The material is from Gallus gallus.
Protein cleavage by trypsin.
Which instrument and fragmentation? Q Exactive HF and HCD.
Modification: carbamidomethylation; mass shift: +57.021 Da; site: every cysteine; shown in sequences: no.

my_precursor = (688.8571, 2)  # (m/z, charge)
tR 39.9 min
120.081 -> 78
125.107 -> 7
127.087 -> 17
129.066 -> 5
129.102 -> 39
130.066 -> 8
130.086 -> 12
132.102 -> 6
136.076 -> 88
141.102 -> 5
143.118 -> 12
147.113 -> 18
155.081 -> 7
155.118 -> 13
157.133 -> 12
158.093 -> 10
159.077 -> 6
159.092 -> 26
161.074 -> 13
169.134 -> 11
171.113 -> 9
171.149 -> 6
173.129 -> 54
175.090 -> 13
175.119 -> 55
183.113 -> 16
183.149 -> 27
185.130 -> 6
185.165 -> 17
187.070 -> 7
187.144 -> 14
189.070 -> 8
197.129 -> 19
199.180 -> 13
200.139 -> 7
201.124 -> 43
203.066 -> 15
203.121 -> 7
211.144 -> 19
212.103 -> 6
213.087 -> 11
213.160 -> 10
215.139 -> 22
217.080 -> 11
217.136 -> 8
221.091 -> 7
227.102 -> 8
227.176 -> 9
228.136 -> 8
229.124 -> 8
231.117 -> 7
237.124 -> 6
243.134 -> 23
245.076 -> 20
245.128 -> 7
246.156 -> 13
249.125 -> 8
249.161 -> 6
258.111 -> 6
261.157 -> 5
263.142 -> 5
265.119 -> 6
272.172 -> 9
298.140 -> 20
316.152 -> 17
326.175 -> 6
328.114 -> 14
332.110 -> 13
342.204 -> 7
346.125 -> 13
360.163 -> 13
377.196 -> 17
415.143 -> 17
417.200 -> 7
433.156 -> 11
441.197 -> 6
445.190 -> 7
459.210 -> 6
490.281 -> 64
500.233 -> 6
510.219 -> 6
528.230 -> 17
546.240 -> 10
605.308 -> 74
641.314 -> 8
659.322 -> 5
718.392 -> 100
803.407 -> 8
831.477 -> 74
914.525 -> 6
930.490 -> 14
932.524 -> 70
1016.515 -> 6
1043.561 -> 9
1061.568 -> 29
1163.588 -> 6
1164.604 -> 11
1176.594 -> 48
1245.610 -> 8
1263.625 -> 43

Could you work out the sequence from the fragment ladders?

From precursor m/z 688.8571 and charge 2+, the neutral mass comes to 1375.700 Da.

With water plus a proton (19.018) as the starting point, the y ladder from the C-terminus reads:
y1 175.119: +156.101 = R
y2 246.156: +71.037 = A
y3 377.196: +131.040 = M
y4 490.281: +113.085 = L/I
y5 605.308: +115.027 = D
y6 718.392: +113.084 = L/I
y7 831.477: +113.085 = L/I
y8 932.524: +101.047 = T
y9 1061.568: +129.044 = E
y10 1176.594: +115.026 = D
y11 1263.625: +87.031 = S
Step from the final y ion to the whole peptide (MH+): 113.08 = L/I

In the b series, reading runs from the N-terminus and begins at a proton (1.007):
b2 201.124: +200.117 = tentatively L/I + S, or T + V, order unknown
b3 316.152: +115.028 = D
b4 445.190: +129.038 = E
b5 546.240: +101.050 = T
b6 659.322: +113.082 = L/I

With a calculated mass of 1375.702 Da, LSDETLIDIMAR is the matched peptide. The ladders do not distinguish L from I.

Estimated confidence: 0.99
Annotation: y1-NH3+ at 158.093 | a2+ at 173.129 | y1+ at 175.119 | b2-H2O+ at 183.113 | int. TL-CO at 187.144 | int. TL-H2O at 197.129 | int. LI-CO at 199.180 | b2+ at 201.124 | int. SD at 203.066 | int. TL at 215.139 | int. DE-CO at 217.080 | int. LI at 227.176 | int. DE at 245.076 | y2+ at 246.156 | b3-H2O+ at 298.140 | b3+ at 316.152 | int. DET-H2O at 328.114 | int. SDE at 332.110 | int. LID at 342.204 | int. DET at 346.125 | y3+ at 377.196 | a4+ at 417.200 | int. SDET at 433.156 | b4+ at 445.190 | int. DETL at 459.210 | y4+ at 490.281 | b5-H2O+ at 528.230 | b5+ at 546.240 | y5+ at 605.308 | b6-H2O+ at 641.314 | b6+ at 659.322 | y6+ at 718.392 | y7+ at 831.477 | y8+ at 932.524 | y9-H2O+ at 1043.561 | y9+ at 1061.568 | y10+ at 1176.594 | y11-H2O+ at 1245.610 | y11+ at 1263.625